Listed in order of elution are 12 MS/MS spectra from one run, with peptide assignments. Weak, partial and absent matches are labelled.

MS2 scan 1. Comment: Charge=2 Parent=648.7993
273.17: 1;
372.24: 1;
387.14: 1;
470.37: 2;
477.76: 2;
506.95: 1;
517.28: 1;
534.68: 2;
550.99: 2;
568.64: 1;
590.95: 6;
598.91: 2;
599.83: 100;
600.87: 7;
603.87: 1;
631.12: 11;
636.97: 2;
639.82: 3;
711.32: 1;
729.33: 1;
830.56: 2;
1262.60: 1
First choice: [TMT6plex]-AASGSGS[Phospho]THGR - 0.45; [TMT6plex]-AASGS[Phospho]GSTHGR - 0.20; [TMT6plex]-AAS[Phospho]GSGSTHGR - 0.20
Protein match: Potassium channel subfamily T member 1 (Kcnt1, Q6ZPR4)
Observed mass: 1295.584 Da
Peak annotations (top candidate):
  599.83 parent-H3PO4^2
  639.82 parent-H2O^2
  729.33 b7-H3PO4
  830.56 b8-H3PO4

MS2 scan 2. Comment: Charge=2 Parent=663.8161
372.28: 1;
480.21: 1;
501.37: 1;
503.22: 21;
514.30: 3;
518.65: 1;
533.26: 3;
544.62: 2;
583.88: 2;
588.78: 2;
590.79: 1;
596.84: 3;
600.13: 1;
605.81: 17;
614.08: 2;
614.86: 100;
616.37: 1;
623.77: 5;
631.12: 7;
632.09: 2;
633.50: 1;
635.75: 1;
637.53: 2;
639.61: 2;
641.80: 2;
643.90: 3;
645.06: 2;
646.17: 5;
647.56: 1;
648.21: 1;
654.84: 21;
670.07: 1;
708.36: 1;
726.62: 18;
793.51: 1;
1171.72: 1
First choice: [TMT6plex]-AAPTSS[Phospho]PGSSR - 0.70; [TMT6plex]-AAPTS[Phospho]SPGSSR - 0.10; [TMT6plex]-AAPT[Phospho]SSPGSSR - 0.05
Protein match: DNA mismatch repair protein Mlh1 (Mlh1, Q9JK91)
Observed mass: 1325.618 Da
Peak annotations (top candidate):
  503.22 y5
  614.86 parent-H3PO4^2
  639.61 b5-H2O
  654.84 parent-H2O^2
  726.62 b6-H3PO4

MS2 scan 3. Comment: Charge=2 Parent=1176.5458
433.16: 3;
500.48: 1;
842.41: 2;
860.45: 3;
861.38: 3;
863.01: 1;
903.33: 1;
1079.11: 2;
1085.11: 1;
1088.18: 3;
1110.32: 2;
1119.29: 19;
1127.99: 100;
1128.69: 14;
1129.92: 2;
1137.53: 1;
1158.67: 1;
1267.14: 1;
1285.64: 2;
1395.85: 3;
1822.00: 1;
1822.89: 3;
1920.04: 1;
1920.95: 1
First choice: [TMT6plex]-SNSQENVEAS[Phospho]HPSQDGK[TMT6plex] - 0.35; [TMT6plex]-S[Phospho]NSQENVEASHPSQDGK[TMT6plex] - 0.25; [TMT6plex]-SNS[Phospho]QENVEASHPSQDGK[TMT6plex] - 0.20; [TMT6plex]-SNSQENVEASHPS[Phospho]QDGK[TMT6plex] - 0.10
Protein match: Amyloid-beta A4 precursor protein-binding family A member 1 (Apba1, B2RUJ5)
Observed mass: 2351.077 Da
Peak annotations (top candidate):
  433.16 y2
  842.41 y6-H2O
  860.45 y6
  1127.99 parent-H3PO4^2
  1137.53 y9-H3PO4
  1822.00 b15-H3PO4

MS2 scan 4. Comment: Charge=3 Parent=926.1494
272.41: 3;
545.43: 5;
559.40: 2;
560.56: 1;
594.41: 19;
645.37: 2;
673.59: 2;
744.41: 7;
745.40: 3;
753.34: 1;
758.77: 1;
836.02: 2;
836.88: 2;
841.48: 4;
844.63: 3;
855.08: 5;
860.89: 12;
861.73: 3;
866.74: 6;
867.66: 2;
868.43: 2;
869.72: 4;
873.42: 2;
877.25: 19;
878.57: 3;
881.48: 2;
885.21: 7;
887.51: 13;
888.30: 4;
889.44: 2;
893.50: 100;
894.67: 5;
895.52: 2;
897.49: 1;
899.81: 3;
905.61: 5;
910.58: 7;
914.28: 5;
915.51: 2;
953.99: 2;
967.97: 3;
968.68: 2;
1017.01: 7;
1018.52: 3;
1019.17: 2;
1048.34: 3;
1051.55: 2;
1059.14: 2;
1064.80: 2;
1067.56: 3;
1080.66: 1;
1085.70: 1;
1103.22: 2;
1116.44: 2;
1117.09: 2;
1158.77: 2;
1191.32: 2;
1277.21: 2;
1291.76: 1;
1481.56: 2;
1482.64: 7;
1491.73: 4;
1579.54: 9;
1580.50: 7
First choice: [TMT6plex]-AEDGAAPS[Phospho]PS[Phospho]SETPK[TMT6plex]K[TMT6plex]K[TMT6plex] - 0.45; [TMT6plex]-AEDGAAPS[Phospho]PSSET[Phospho]PK[TMT6plex]K[TMT6plex]K[TMT6plex] - 0.30; [TMT6plex]-AEDGAAPS[Phospho]PSS[Phospho]ETPK[TMT6plex]K[TMT6plex]K[TMT6plex] - 0.25
Protein match: Myristoylated alanine-rich C-kinase substrate (Marcks, P26645)
Observed mass: 2775.426 Da
Peak annotations (top candidate):
  545.43 b3
  594.41 y4^2
  744.41 b6
  745.40 b6 M+1
  836.02 y9-H3PO4^2
  841.48 b7
  885.21 y9^2
  893.50 parent-H3PO4^3
  910.58 b8-H3PO4
  1017.01 y11^2
  1067.56 y14-H3PO4^2
  1491.73 b13-H3PO4

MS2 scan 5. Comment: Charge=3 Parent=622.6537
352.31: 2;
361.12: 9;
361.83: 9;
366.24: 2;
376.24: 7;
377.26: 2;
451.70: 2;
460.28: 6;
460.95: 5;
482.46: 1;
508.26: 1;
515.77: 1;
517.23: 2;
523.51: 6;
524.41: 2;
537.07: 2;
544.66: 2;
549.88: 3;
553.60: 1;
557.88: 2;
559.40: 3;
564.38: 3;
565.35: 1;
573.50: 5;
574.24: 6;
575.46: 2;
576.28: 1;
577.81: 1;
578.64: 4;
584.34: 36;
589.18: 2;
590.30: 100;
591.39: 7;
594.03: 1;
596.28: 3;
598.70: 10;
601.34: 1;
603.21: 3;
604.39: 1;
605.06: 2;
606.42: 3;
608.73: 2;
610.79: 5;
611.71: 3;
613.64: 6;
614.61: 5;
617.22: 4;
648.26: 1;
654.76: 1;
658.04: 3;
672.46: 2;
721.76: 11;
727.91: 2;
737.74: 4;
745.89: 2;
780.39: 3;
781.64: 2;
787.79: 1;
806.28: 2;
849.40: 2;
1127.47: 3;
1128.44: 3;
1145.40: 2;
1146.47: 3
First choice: [TMT6plex]-YTAGSAS[Phospho]PTPTFK[TMT6plex] - 0.90
Molecular formula: C76[13C]8H131N16[15N]2O27P
Monoisotopic mass: 1864.9378 Da
Protein match: Bridge-like lipid transfer protein family member 1 (Bltp1, A2AAE1)
Observed mass: 1864.939 Da
Order not shown by the fragments: Y1-A6, S7-T9, P10-T11
Peak annotations:
  361.12 y4^2
  376.24 y1
  377.26 y1 M+1
  523.51 y2
  564.38 b9-H2O^2
  574.24 y9-H3PO4^2
  590.30 parent-H3PO4^3
  606.42 y3-H2O
  721.76 y4
  780.39 b6

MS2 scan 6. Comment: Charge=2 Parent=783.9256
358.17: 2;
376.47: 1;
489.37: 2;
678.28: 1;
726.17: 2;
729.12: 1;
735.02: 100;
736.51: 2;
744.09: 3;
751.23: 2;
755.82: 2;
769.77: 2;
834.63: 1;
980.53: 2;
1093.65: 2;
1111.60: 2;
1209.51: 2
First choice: [TMT6plex]-QPAGAWAS[Phospho]IK[TMT6plex] - 0.90
Molecular formula: C63[13C]8H114N15[15N]2O20P
Monoisotopic mass: 1565.8373 Da
Protein match: A-kinase anchor protein 5 (Akap5, D3YVF0)
Observed mass: 1565.837 Da
Order not shown by the fragments: P2-S8, I9-K10
Peak annotations:
  358.17 b1
  489.37 y2
  735.02 parent-H3PO4^2
  980.53 b8-H3PO4
  1093.65 b9-H3PO4
  1111.60 y9-H3PO4

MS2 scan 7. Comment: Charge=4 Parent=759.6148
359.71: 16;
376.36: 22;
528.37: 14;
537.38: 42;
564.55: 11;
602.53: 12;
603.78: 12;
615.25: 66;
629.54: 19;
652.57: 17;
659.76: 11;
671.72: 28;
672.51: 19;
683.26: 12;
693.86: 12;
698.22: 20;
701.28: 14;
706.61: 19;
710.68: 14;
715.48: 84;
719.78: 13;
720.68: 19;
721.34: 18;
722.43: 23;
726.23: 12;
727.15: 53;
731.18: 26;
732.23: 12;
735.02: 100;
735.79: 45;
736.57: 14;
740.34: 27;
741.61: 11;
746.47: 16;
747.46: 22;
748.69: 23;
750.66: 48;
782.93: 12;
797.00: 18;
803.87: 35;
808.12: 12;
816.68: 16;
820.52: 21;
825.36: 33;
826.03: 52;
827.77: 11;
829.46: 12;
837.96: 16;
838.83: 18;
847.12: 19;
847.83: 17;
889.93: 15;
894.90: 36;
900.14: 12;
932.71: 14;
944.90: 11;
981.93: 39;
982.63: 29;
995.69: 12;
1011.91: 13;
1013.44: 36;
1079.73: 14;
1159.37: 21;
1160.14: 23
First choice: [TMT6plex]-YNS[Phospho]PELDEEGYSIRPEEPGSTK[TMT6plex] - 0.60; [TMT6plex]-Y[Phospho]NSPELDEEGYSIRPEEPGSTK[TMT6plex] - 0.40
Protein match: SH3-containing GRB2-like protein 3-interacting protein 1 (Sgip1, Q8VD37)
Observed mass: 3034.430 Da
Peak annotations (top candidate):
  376.36 y1
  537.38 y8^2
  564.55 y3
  615.25 y9^2
  715.48 y11^2
  735.02 parent-H3PO4^4
  797.00 y12^2
  803.87 b11^2
  825.36 y13^2
  829.46 y6-H2O
  889.93 y14^2
  894.90 b13-H2O^2
  981.93 b14^2
  1011.91 y16^2
  1013.44 b6

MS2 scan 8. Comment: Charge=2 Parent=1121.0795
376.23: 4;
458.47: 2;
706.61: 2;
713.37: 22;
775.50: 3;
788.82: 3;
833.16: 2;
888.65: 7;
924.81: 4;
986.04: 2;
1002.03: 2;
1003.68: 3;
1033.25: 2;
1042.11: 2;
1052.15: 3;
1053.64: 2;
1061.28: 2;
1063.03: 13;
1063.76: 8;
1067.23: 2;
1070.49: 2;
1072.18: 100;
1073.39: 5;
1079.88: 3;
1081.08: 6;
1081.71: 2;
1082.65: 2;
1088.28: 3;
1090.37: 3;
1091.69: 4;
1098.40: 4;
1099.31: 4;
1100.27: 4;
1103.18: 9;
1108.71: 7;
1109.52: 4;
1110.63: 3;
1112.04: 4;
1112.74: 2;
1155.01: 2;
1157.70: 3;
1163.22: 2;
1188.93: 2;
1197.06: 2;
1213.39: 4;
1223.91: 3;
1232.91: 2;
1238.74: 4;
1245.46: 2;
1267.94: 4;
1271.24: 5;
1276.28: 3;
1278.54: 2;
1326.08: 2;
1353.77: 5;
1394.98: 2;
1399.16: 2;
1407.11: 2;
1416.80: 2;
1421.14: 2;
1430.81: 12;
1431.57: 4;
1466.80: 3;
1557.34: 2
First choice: [TMT6plex]-GQGTAS[Phospho]PGSVSDLAQTVK[TMT6plex] - 0.80; [TMT6plex]-GQGT[Phospho]ASPGSVSDLAQTVK[TMT6plex] - 0.05
Protein match: Adenylate cyclase type 9 (Adcy9, P51830)
Observed mass: 2240.144 Da
Peak annotations (top candidate):
  376.23 y1
  458.47 y2-NH3
  713.37 b6-H3PO4
  775.50 y5
  888.65 y6
  1003.68 y7
  1053.64 b10-H3PO4
  1072.18 parent-H3PO4^2
  1238.74 b11
  1353.77 b12
  1430.81 y12
  1466.80 b13

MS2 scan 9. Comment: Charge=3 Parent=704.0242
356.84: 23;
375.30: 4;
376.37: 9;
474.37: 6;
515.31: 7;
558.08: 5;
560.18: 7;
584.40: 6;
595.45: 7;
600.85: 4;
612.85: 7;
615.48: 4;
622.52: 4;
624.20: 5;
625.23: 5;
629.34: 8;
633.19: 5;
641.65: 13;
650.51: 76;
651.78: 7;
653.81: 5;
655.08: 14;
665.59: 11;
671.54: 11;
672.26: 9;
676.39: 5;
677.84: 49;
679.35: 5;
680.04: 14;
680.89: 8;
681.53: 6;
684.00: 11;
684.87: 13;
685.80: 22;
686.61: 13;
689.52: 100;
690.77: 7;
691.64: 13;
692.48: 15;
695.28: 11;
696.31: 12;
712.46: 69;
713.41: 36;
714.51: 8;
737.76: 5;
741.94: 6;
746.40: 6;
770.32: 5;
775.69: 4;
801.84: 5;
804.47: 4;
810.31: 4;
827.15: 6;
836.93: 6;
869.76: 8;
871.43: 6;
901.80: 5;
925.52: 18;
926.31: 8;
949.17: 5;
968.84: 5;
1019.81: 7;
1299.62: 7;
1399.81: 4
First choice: [TMT6plex]-LSQMGVTT[Phospho]DGVPAQQLR - 0.55; [TMT6plex]-LSQMGVT[Phospho]TDGVPAQQLR - 0.35
Protein match: Ras/Rap GTPase-activating protein SynGAP (Syngap1, F6SEU4)
Observed mass: 2109.051 Da
Peak annotations (top candidate):
  356.84 y6^2
  515.31 b8-H3PO4^2
  584.40 y11-H3PO4^2
  612.85 b9-H2O^2
  615.48 y5
  650.51 b10^2
  671.54 parent-H3PO4^3
  672.26 b4-NH3
  689.52 b4
  695.28 y6-NH3
  712.46 y6
  713.41 y6 M+1
  746.40 b5
  1299.62 b10

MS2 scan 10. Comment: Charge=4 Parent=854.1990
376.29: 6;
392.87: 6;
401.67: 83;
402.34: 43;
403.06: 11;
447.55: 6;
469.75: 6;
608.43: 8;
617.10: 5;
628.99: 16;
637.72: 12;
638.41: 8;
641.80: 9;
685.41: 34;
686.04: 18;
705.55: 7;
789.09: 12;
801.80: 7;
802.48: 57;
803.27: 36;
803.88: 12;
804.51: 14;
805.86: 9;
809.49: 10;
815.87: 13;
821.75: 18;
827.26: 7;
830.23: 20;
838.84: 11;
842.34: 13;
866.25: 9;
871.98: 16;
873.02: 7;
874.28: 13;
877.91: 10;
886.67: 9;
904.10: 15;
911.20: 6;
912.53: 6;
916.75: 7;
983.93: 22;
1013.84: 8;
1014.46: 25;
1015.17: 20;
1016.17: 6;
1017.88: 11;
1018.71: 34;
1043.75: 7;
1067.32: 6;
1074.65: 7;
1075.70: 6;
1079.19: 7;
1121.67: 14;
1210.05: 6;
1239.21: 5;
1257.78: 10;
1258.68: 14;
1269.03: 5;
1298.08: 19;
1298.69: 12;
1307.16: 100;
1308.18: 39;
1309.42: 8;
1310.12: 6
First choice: [TMT6plex]-QELANSSDVTLPDRPLS[Phospho]PPLTAPPTMK[TMT6plex] - 0.65; [TMT6plex]-QELANSSDVT[Phospho]LPDRPLSPPLTAPPTMK[TMT6plex] - 0.10; [TMT6plex]-QELANSSDVTLPDRPLSPPLT[Phospho]APPTMK[TMT6plex] - 0.05
Observed mass: 3412.767 Da
Peak annotations (top candidate):
  376.29 y1
  401.67 y5^2
  608.43 y3
  705.55 y4
  802.48 y5
  830.23 y13^2
  916.75 y15-H3PO4^2
  983.93 b16^2
  1014.46 y16^2
  1074.65 b8
  1075.70 b8 M+1
  1257.78 b22-H3PO4^2

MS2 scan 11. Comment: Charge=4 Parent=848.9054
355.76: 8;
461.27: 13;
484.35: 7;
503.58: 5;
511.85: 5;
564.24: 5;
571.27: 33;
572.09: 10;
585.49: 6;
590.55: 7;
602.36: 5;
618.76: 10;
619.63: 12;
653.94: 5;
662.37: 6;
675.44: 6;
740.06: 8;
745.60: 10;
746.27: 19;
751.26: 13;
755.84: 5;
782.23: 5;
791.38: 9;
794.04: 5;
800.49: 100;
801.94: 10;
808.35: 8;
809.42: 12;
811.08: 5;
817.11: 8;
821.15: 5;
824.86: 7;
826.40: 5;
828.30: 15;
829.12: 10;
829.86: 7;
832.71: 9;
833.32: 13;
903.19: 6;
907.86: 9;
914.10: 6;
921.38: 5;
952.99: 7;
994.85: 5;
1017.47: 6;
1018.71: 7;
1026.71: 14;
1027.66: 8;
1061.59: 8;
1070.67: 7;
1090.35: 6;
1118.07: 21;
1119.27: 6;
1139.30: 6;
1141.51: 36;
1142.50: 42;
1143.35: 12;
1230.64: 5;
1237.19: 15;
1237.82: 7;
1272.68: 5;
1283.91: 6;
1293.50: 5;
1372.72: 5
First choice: [TMT6plex]-ATT[Phospho]PQLTDVSEDLDQQSLPSEPEEALNR - 0.50; [TMT6plex]-AT[Phospho]TPQLTDVSEDLDQQSLPSEPEEALNR - 0.10
Observed mass: 3391.592 Da
Peak annotations (top candidate):
  461.27 b6^2
  571.27 y10^2
  602.36 y5
  791.38 b5-NH3
  808.35 b5
  828.30 y7
  829.12 y7 M+1
  921.38 b6
  1026.71 b16^2 or y18-H2O^2
  1141.51 y10

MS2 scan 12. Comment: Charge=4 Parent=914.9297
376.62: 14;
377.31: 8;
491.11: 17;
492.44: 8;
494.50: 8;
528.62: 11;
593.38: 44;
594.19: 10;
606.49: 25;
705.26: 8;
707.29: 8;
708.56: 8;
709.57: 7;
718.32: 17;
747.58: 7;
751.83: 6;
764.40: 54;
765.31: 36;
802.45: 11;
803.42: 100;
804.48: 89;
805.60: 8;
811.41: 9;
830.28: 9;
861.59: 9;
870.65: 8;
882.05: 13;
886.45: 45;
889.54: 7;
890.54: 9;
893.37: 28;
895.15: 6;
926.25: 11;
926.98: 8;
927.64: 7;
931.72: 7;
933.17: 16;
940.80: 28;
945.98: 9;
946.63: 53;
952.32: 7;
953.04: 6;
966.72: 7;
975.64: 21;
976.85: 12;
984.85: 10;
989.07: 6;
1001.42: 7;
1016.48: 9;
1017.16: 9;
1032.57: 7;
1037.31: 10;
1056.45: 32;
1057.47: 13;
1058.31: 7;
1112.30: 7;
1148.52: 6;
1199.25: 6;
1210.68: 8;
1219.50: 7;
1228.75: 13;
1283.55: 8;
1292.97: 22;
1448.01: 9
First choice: [TMT6plex]-YTVPLPS[Phospho]PVQDSENLSGESGSFYEGTDDK[TMT6plex] - 0.80; [TMT6plex]-YTVPLPSPVQDS[Phospho]ENLSGESGSFYEGTDDK[TMT6plex] - 0.10
Protein match: Microtubule-associated protein 2 (Map2, P20357)
Observed mass: 3655.690 Da
Peak annotations (top candidate):
  491.11 y2
  494.50 b2
  593.38 b3
  594.19 b3 M+1
  606.49 y3
  707.29 y4
  764.40 y5
  803.42 b5
  890.54 parent-H3PO4^4
  893.37 y6
  975.64 b15^2
  1032.57 y17^2
  1056.45 y7
  1057.47 y7 M+1
  1112.30 b18^2

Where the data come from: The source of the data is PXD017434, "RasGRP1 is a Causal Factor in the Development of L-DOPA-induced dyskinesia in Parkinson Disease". Source species: Mus musculus. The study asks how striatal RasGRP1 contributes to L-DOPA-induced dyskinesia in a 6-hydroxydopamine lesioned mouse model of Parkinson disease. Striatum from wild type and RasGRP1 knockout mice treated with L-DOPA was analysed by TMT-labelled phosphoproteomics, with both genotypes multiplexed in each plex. Conditions of this sample: material: striatum; treatment: L-DOPA; extract: phosphopeptide enrichment (Fe-NTA). Cleavage enzyme: trypsin. Mass spectrometer Orbitrap Fusion, fragmentation CID. The fragment scans are low resolution (about ±0.5 m/z).